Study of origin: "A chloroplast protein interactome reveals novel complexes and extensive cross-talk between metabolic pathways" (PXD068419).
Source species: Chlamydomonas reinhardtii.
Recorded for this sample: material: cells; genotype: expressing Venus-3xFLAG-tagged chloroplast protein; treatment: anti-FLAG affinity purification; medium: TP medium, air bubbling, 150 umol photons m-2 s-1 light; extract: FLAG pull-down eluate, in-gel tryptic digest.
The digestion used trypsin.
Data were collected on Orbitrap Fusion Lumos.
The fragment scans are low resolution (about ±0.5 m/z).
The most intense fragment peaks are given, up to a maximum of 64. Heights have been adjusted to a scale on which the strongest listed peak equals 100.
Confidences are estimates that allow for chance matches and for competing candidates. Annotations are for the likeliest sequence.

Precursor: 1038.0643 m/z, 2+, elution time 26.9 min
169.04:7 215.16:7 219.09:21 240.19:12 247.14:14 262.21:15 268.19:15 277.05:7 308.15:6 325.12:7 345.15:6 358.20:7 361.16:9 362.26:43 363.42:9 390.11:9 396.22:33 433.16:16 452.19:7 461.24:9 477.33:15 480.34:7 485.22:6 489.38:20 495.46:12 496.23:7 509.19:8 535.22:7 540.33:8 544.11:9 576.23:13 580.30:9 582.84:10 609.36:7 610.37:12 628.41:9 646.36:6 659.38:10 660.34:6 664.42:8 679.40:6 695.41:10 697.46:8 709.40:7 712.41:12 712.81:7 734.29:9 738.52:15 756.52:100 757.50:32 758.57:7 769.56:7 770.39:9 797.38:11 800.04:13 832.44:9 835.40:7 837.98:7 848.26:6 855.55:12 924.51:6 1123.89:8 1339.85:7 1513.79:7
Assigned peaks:
m/z 262.21: y2 +DK
m/z 361.16: y3 +V
m/z 489.38: y4 +K
m/z 659.38: y6 +GI
m/z 756.52: y7 +P
m/z 855.55: y8 +V
m/z 1339.85: y12
m/z 247.14: b2 +FV
m/z 362.26: b3 +D
m/z 461.24: b4 +V
m/z 738.52: y7-H2O
m/z 345.15: b3-NH3
m/z 219.09: a2
m/z 580.30: a5
m/z 363.42: b3 iso1
m/z 757.50: y7 iso1
Assignment: FVDVM[Oxidation]KEQNIVPGIKVDK, 99%
Mods: oxidation on M5; Calculated monoisotopic mass: 2074.1133 Da; Explained intensity: 43%; Cleavages seen: 10 of 17; Protein match: Fructose-bisphosphate aldolase 1, chloroplastic (ALDCHL, Q42690); Position in protein: 111-128; Observed mass: 2074.114 Da